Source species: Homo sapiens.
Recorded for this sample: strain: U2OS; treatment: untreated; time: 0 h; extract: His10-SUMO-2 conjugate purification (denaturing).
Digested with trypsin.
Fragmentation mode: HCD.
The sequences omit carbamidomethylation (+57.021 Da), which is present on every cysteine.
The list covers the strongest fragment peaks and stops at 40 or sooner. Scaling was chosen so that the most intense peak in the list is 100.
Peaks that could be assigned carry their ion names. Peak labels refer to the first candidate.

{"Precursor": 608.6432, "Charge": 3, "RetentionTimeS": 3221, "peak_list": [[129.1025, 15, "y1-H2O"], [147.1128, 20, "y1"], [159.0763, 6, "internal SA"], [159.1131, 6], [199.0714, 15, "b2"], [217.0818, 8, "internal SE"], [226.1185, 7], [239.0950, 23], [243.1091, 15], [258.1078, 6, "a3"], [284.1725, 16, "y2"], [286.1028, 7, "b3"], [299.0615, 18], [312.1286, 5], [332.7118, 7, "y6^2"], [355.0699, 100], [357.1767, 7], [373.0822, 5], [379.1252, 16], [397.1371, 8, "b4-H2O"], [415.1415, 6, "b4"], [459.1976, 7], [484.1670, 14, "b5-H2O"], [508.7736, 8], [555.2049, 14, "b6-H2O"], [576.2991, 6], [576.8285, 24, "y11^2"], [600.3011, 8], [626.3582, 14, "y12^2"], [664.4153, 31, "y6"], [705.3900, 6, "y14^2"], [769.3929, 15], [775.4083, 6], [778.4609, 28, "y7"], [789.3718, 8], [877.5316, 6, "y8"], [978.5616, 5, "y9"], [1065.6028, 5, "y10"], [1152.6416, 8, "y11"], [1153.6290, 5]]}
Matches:
1. [Gln->pyro-Glu]-QSSESAVSSTVNPVAIHK [99%]
Chemical formula: C77H126N22O29; Monoisotopic mass: 1822.9061 Da; Matched intensity: 50%; Backbone bonds with an ion: 12 of 17; From protein: Zinc finger protein GLI2 (GLI2, P10070); Location: 356-373; Organism: Homo sapiens; Neutral mass: 1822.908 Da